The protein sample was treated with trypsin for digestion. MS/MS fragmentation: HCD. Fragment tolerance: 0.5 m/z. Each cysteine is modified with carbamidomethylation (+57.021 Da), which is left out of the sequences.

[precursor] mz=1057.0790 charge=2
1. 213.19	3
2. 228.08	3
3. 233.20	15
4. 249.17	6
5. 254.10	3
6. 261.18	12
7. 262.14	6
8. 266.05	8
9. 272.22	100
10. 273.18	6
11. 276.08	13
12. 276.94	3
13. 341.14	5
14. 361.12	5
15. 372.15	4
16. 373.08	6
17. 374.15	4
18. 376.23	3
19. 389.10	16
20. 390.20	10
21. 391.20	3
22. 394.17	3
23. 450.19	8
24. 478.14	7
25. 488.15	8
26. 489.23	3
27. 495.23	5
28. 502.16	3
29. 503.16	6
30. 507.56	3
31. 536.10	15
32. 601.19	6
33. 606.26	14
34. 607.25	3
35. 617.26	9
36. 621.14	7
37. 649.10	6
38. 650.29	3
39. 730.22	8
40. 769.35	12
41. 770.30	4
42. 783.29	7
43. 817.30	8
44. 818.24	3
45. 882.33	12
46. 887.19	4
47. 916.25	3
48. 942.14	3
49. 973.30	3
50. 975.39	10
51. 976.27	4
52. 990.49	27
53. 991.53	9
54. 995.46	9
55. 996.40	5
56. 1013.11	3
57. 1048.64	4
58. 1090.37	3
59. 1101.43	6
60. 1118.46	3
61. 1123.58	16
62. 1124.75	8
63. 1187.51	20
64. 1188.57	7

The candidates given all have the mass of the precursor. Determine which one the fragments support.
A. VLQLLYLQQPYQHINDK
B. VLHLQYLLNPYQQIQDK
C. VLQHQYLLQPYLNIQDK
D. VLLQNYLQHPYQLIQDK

Option C, VLQHQYLLQPYLNIQDK.

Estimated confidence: 99%
Fragment matches:
990.49  y8
1123.58  b9
606.26  b5
769.35  b6
882.33  b7
991.53  y8 13C
617.26  y5
995.46  b8
730.22  y6
450.19  a4
1124.75  b9 13C
478.14  b4
503.16  y4
1101.43  y9-NH3
373.08  y3-NH3
341.14  b3
996.40  b8 13C
372.15  y3-H2O
770.30  b6 13C
1118.46  y9
213.19  b2
607.25  b5 13C